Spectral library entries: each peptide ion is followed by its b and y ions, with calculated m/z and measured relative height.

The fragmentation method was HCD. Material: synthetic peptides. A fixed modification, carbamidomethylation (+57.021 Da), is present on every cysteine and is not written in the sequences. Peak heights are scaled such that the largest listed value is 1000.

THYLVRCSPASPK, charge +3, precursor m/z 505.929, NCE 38
147.113	553 <y1>
239.114	1000 <b2>
244.166	748 <y2>
331.198	161 <y3>
402.177	188 <b3>
509.250	161 <b8++>
557.805	120 <y10++>
639.337	704 <y11++>
746.350	112 <y7>
1017.493	154 <b8>

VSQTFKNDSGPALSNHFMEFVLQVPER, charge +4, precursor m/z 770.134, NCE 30
175.119	153 <y1>
187.108	64 <b2>
201.111	68 <y3++>
250.645	13 <y4++>
304.162	13 <y2>
314.674	31 <y5++>
315.166	16 <b3>
371.216	58 <y6++>
401.214	868 <y3>
416.214	62 <b4>
500.283	688 <y4>
549.277	9 <y13+++>
563.282	48 <b5>
581.280	12 <b11++>
610.964	31 <b17+++>
616.799	40 <b12++>
628.341	1000 <y5>
673.341	15 <b13++>
697.658	54 <b19+++>
741.425	823 <y6>
766.390	29 <y12++>
805.420	35 <b7>
817.398	11 <b22+++>
823.411	14 <y13++>
839.085	39 <y22+++>
840.494	187 <y7>
842.408	49 <b16++>
866.927	59 <y14++>
888.108	13 <y23+++>
915.942	76 <b17++>
920.447	62 <b8>
921.790	34 <y24+++>
923.469	89 <y15++>
958.988	39 <y16++>
964.476	36 <y25+++>
981.462	102 <b18++>
987.562	96 <y8>
993.487	100 <y26+++>
1007.514	177 <y17++>
1036.025	67 <y18++>
1045.984	688 <b19++>
1064.501	108 <b10>
1079.541	36 <y19++>
1116.605	75 <y9>
1119.518	630 <b20++>
1137.055	30 <y20++>
1169.052	313 <b21++>
1194.076	61 <y21++>
1225.594	60 <b22++>
1232.591	32 <b12>
1247.645	88 <y10>
1394.714	40 <y11>

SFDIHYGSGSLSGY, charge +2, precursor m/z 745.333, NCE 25
182.081	945 <y1>
235.108	154 <b2>
239.103	1000 <y2>
326.135	781 <y3>
350.135	177 <b3>
439.219	95 <y4>
454.201	2 <b8++>
463.219	23 <b4>
482.712	7 <b9++>
526.228	64 <b10++>
570.770	4 <y11++>
582.770	62 <b11++>
583.272	42 <y6>
600.278	109 <b5>
626.286	179 <b12++>
628.283	13 <y12++>
654.796	91 <b13++>
670.304	15 <y7>
701.817	7 <y13++>
727.326	110 <y8>
763.341	83 <b6>
820.362	39 <b7>
890.389	32 <y9>
907.394	43 <b8>
964.416	42 <b9>
1027.448	43 <y10>
1051.448	155 <b10>
1140.532	26 <y11>
1164.532	238 <b11>
1251.564	189 <b12>
1255.559	86 <y12>
1308.585	91 <b13>

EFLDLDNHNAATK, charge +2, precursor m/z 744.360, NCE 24
147.113	209 <y1>
248.160	324 <y2>
277.118	590 <b2>
319.198	179 <y3>
378.193	10 <y7++>
390.202	103 <b3>
390.235	93 <y4>
435.707	14 <y8++>
492.249	216 <y9++>
504.278	207 <y5>
505.229	258 <b4>
549.762	323 <y10++>
585.265	25 <b10++>
606.304	1000 <y11++>
618.313	96 <b5>
620.783	23 <b11++>
641.337	158 <y6>
671.307	25 <b12++>
679.839	324 <y12++>
733.340	96 <b6>
755.379	318 <y7>
847.383	27 <b7>
870.406	622 <y8>
983.490	358 <y9>
984.442	65 <b8>
1098.517	601 <y10>
1169.522	123 <b10>
1211.601	256 <y11>
1240.559	178 <b11>
1341.607	96 <b12>

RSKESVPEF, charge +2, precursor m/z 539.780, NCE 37
166.086	185 <y1>
244.140	20 <b2>
251.143	17 <b4++>
294.659	17 <b5++>
295.129	95 <y2>
344.193	26 <b6++>
372.235	36 <b3>
392.182	762 <y3>
392.719	55 <b7++>
457.241	61 <b8++>
491.250	12 <y4>
501.278	138 <b4>
588.310	419 <b5>
687.378	1000 <b6>
784.431	13 <b7>
913.474	162 <b8>

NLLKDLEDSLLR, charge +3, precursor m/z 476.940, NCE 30
175.119	205 <y1>
201.147	86 <y3++>
228.134	250 <b2>
244.663	36 <y4++>
288.203	451 <y2>
302.177	25 <y5++>
341.218	76 <b3>
401.287	325 <y3>
488.319	633 <y4>
544.801	531 <y9++>
584.340	78 <b5>
601.343	577 <y10++>
603.346	1000 <y5>
657.885	90 <y11++>
697.424	63 <b6>
732.389	268 <y6>
826.467	10 <b7>
845.473	189 <y7>
941.494	12 <b8>
960.500	729 <y8>
1028.526	8 <b9>
1088.595	39 <y9>